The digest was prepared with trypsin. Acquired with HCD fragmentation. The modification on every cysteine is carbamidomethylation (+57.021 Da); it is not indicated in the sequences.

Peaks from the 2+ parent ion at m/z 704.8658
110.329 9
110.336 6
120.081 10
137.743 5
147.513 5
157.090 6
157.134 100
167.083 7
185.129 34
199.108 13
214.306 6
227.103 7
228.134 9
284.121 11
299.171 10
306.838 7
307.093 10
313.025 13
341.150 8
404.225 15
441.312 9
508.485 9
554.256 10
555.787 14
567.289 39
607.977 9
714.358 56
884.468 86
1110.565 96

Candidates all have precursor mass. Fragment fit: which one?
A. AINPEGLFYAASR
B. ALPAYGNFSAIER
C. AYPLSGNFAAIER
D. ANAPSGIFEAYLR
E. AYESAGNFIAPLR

Candidate A: AINPEGLFYAASR.

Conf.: 99%
Ions assigned: a2 at 157.134; y10 at 1110.565; y8 at 884.468; y6 at 714.358; y5 at 567.289; b2 at 185.129; y4 at 404.225; y10^2 at 555.787; internal-PE-28 at 199.108; b3 at 299.171; imm F at 120.081; internal-IN at 228.134; internal-PE at 227.103